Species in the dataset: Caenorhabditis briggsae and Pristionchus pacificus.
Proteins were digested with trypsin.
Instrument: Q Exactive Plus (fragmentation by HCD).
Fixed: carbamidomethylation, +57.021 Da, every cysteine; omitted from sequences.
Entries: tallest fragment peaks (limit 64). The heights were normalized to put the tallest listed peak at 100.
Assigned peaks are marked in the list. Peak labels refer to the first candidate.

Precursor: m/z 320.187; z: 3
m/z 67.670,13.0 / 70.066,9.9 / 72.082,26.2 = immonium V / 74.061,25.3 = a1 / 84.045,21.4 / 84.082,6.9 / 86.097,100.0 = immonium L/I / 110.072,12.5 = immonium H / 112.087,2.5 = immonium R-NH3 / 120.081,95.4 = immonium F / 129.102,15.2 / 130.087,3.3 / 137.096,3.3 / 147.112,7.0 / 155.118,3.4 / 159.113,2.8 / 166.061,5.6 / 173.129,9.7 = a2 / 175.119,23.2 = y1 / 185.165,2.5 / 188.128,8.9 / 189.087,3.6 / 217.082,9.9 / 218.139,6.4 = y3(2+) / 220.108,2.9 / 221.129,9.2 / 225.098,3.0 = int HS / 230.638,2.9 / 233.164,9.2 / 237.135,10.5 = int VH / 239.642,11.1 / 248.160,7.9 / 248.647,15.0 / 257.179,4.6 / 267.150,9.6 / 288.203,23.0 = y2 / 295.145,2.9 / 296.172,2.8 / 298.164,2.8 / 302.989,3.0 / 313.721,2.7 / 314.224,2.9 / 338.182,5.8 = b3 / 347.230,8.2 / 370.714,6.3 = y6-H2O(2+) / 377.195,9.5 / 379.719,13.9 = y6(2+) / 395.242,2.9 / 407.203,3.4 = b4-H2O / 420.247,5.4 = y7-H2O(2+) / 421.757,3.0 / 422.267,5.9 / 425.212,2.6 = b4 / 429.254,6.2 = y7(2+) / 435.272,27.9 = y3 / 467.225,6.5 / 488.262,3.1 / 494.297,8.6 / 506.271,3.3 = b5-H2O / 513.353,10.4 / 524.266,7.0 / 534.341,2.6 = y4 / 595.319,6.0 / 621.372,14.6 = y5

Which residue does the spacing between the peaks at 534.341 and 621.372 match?
The match is serine (S): gap 87.031, residue mass 87.032.

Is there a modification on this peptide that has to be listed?
No.

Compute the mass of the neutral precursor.
957.539 Da, calculated as (m/z − 1.00728) × 3.

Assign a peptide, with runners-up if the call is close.
TVHSVFLR
Probability correct: 0.99

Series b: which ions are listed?
b3 and b4.